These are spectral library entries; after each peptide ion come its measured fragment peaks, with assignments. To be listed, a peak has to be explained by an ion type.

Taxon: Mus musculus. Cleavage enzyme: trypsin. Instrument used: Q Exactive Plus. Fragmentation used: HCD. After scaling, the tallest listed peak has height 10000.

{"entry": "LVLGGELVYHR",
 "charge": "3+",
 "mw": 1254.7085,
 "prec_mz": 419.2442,
 "m_z": [102.055,110.071,136.075,158.092,175.119,185.164,213.159,228.134,244.092,295.149,300.154,312.180,344.201,357.176,399.717,457.230,465.742,475.240,522.286,574.308,687.392,816.433,873.457,930.476],
 "intensity": [3299,3368,1817,748,5328,10000,2933,960,2194,565,928,1536,581,1639,447,574,1295,5945,605,4841,3445,507,1761,5174],
 "annotation": ["Imm-E","Imm-H","Imm-Y","y1-NH3","y1","a2","b2","int LGG","int GGE","y2-NH3","int GEL","y2","y5++","int LGGE","y6-H2O++","y8-NH3++","y8++","y3","y9++","y4","y5","y6","y7","y8"]}
Confidence in the match: firm

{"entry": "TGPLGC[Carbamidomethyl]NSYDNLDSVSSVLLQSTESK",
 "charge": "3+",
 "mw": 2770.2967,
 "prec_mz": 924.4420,
 "m_z": [228.133,234.145,238.118,256.129,341.218,369.215,464.237,506.224,551.267,586.263,662.294,679.326,700.307,792.409,905.496,950.406,1004.566,1065.425,1091.600,1162.463,1178.630,1179.463,1298.623,1407.588,1476.605,1479.737],
 "intensity": [1694,2698,1332,3484,2517,3027,2124,1354,3848,1367,2483,4944,1375,10000,8081,1599,2739,2096,3015,1418,8218,2229,1442,2079,3042,1606],
 "annotation": ["a3","y2","b3-H2O","b3","a4","b4","y4","int YDNL","y5","b6","y6-NH3","y6","b7","y7","y8","b9","y9","b10","y10","b11-NH3","y11","b11","y24-NH3++","b13","b14-H2O","y14"]}
Confidence in the match: firm

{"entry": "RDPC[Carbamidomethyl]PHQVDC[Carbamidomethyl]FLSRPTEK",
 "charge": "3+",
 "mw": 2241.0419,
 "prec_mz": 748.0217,
 "m_z": [200.139,201.122,207.123,228.134,235.119,272.135,382.168,407.228,446.198,474.254,492.204,495.733,529.217,544.734,553.246,569.285,633.268,706.793,717.389,731.855,735.340,742.349,763.330,830.472,857.424,884.908,885.415,928.440,977.551,985.962,986.457,1105.484,1137.568,1252.595,1334.632,1351.661,1462.707,1479.719,1616.765],
 "intensity": [1815,677,1552,2602,594,7475,4563,10000,9988,690,1797,3049,5329,649,3967,627,2184,582,3325,578,1652,3381,7196,2743,796,1431,1895,4085,2523,1553,2269,661,4829,7512,701,5496,791,2308,584],
 "annotation": ["int QV-CO","int LS","int PH-CO","int QV","int PH","b2","b6++","y7-NH3++","b7++","y4","int PC[Carbamidomethyl]PH","b8++","b4","b9-NH3++","b9++","y9++","b10++","b11++","y6","y12-NH3++","a6","p-NH3+++","b6","y7","y14++","b14++","b14++ M+1","y15-H2O++","y8","y16++","y16++ M+1","b9","y9","y10","y11-NH3","y11","y12-NH3","y12","y13"]}
Confidence in the match: firm

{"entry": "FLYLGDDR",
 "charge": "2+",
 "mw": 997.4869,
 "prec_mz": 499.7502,
 "m_z": [86.097,88.040,112.087,120.081,136.075,143.118,158.092,171.113,175.118,233.164,249.159,261.159,273.118,277.154,290.145,405.172,424.221,445.166,462.193,575.277,738.339,851.425],
 "intensity": [7822,151,302,10000,4377,458,397,173,3394,7036,1515,2695,373,387,4609,144,307,352,2489,2620,5933,572],
 "annotation": ["Imm-L/I","Imm-D","Imm-R-NH3","Imm-F","Imm-Y","int LG-CO","y1-NH3","int LG","y1","a2","int LY-CO","b2","y2-NH3","int LY","y2","y3","b3","y4-NH3","y4","y5","y6","y7"]}
Confidence in the match: firm

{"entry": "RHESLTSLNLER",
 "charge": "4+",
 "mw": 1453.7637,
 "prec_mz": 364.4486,
 "m_z": [110.072,112.087,158.092,175.119,246.619,255.624,304.161,312.165,353.685,362.691,397.201,417.246,492.233,510.241,514.260,531.288,595.330,623.326,627.350,706.362,793.392,811.407],
 "intensity": [3391,971,1465,10000,727,1491,1580,607,2232,571,893,1850,955,2307,2524,2088,663,1308,602,807,861,557],
 "annotation": ["Imm-H","Imm-R-NH3","y1-NH3","y1","b4-H2O++","b4++","y2","b5++","b6-H2O++","b6++","b7-H2O++","y3","b4-H2O","b4","y4-NH3","y4","a5","b5","y5-NH3","b6-H2O","b7-H2O","b7"]}
Confidence in the match: firm